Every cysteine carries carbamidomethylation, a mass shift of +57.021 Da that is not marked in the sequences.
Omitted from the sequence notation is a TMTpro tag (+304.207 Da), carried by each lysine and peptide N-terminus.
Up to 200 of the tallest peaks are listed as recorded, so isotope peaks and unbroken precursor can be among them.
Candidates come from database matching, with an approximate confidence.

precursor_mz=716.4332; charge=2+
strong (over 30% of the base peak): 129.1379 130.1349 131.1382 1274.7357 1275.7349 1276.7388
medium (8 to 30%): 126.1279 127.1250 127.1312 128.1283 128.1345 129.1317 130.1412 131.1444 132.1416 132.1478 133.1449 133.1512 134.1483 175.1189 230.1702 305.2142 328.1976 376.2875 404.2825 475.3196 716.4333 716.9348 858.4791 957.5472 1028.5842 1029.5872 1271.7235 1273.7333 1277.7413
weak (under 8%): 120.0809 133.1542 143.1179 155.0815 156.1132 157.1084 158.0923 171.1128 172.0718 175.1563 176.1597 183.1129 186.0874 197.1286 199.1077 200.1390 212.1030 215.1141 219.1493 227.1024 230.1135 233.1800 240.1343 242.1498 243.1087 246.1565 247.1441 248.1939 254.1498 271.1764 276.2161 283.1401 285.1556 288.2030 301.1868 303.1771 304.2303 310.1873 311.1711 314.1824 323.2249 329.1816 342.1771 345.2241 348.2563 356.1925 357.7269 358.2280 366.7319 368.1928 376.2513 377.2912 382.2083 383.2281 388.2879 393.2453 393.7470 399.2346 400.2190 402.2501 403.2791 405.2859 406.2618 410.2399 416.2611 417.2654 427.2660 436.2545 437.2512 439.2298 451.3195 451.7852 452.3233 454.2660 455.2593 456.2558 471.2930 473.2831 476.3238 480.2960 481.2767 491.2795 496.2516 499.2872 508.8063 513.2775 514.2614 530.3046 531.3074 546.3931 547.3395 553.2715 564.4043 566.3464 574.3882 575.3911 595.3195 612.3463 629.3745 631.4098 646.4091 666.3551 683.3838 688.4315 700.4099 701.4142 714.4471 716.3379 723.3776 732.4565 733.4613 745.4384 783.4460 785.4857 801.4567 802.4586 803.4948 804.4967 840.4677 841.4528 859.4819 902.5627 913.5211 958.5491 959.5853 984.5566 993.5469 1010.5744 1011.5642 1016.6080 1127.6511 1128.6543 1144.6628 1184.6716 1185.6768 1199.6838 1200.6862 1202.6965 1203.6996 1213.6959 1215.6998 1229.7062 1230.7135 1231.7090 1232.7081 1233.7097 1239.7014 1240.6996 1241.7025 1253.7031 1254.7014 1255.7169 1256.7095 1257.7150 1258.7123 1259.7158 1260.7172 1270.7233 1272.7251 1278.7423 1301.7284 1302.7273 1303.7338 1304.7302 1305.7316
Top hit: VAVGTAVGGAGLR
Match probability: 0.99
Mods: only the fixed ones
Theoretical neutral mass: 1430.8530 Da
Cleavages seen: 12 of 12
Protein's organism: Rattus norvegicus
Measured neutral mass: 1430.852 Da
Order taken from the database: none
Matched peaks: 126.1279 tag reporter, 127.1250 tag reporter, 127.1312 tag reporter, 128.1283 tag reporter, 128.1345 tag reporter, 129.1317 tag reporter, 129.1379 tag reporter, 130.1349 tag reporter, 130.1412 tag reporter, 131.1382 tag reporter, 131.1444 tag reporter, 132.1416 tag reporter, 132.1478 tag reporter, 133.1449 tag reporter, 133.1512 tag reporter, 133.1542 tag reporter, 134.1483 tag reporter, 143.1179 int. AV-CO, 157.1084 y1-H2O, 158.0923 y1-NH3, 171.1128 int. AV, 175.1189 y1, 186.0874 int. GGA, 212.1030 int. GTA-H2O, 230.1135 int. GTA, 242.1498 int. AGL, 243.1087 int. GGAG, 271.1764 y2-NH3, 285.1556 int. AVGG, 288.2030 y2, 305.2142 cleaved tag, 328.1976 y3-NH3, 329.1816 int. AVGT, 345.2241 y3, 376.2875 a1, 377.2912 a1 iso1, 399.2346 y4-NH3, 404.2825 b1, 405.2859 b1 iso1, 416.2611 y4, 417.2654 y4 iso1, 456.2558 y5-NH3, 473.2831 y5, 475.3196 b2, 476.3238 b2 iso1, 513.2775 y6-NH3, 530.3046 y6, 531.3074 y6 iso1, 546.3931 a3, 574.3882 b3, 575.3911 b3 iso1, 612.3463 y7-NH3, 629.3745 y7, 631.4098 b4, 683.3838 y8-NH3, 700.4099 y8, 701.4142 y8 iso1, 714.4471 b5-H2O, 716.4333 prec++, 716.9348 prec++ iso1, 732.4565 b5, 733.4613 b5 iso1, 783.4460 y9-H2O, 785.4857 b6-H2O, 801.4567 y9, 802.4586 y9 iso1, 803.4948 b6, 804.4967 b6 iso1, 840.4677 y10-H2O, 841.4528 y10-NH3, 858.4791 y10, 859.4819 y10 iso1, 902.5627 b7, 957.5472 y11, 958.5491 y11 iso1, 959.5853 b8, 1010.5744 y12-H2O, 1011.5642 y12-NH3, 1016.6080 b9, 1028.5842 y12, 1029.5872 y12 iso1, 1144.6628 b11

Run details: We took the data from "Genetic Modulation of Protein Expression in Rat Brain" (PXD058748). This one is from Rattus norvegicus. Experimental condition: material: whole brain. Proteins were cut into peptides with trypsin. Which instrument and fragmentation? Orbitrap Fusion and HCD.